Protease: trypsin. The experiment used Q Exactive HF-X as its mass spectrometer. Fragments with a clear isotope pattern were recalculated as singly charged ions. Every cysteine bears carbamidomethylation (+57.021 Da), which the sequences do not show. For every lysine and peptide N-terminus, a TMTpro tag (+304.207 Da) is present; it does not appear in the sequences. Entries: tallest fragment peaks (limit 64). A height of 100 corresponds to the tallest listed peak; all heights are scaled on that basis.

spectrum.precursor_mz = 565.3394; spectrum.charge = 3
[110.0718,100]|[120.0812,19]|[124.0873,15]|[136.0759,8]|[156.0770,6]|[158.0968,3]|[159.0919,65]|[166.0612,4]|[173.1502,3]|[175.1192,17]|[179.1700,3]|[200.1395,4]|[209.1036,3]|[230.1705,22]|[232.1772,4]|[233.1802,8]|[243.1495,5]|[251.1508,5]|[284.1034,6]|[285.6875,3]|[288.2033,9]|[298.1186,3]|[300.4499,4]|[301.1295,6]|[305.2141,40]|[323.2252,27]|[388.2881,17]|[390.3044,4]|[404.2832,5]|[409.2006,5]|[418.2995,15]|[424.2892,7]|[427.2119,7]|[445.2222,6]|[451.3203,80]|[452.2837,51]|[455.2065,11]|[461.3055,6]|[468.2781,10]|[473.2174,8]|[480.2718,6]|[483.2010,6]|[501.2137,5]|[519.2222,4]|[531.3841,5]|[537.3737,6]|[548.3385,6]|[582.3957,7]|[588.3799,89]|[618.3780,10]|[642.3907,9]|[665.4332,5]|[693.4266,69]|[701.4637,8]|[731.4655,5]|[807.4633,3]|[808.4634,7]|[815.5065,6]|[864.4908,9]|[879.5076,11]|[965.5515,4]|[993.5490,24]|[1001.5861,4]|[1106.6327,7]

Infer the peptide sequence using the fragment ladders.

Precursor neutral mass is 1692.996 Da (m/z 565.3394, charge state 3+).

y series, read from the C-terminus, beginning at water plus a proton (19.018):
y1 451.3203: +432.3025 = K(+304.21)
y2 588.3799: +137.0596 = H
y3 701.4637: +113.0838 = L/I
y4 815.5065: +114.0428 = N
y5 1001.5861: +186.0796 = W
From the last y ion up to MH+: 692.42 = a stretch that the mass alone does not identify

b ions, from the N-terminus, starting at a proton (1.007):
b1 452.2837: +451.2764 = F with the terminal +304.21
b3 693.4266: +241.1429 = possibly L/I + Q
b4 879.5076: +186.0810 = W
b5 993.5490: +114.0414 = N
b6 1106.6327: +113.0837 = L/I
End of the b ladder to MH+ - H2O: 569.36 = possibly H + K(+304.21)

These singly charged ions give only part of the sequence: F<gap 241.1429>WNLHK. Any L could be I.

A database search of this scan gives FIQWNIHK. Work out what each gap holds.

241.1429 Da is IQ, whose residues add up to 241.143.
Calculated mass 1692.996 Da; observed 1692.996 Da.

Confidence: confident
What each peak is: 110.0718 = imm H, 120.0812 = imm F, 159.0919 = imm W, 251.1508 = internal-IH, 301.1295 = internal-WN, 305.2141 = cleaved tag, 424.2892 = a1, 451.3203 = y1, 452.2837 = b1, 537.3737 = a2, 588.3799 = y2, 665.4332 = a3, 693.4266 = b3, 701.4637 = y3, 815.5065 = y4, 879.5076 = b4, 965.5515 = a5, 993.5490 = b5, 1001.5861 = y5, 1106.6327 = b6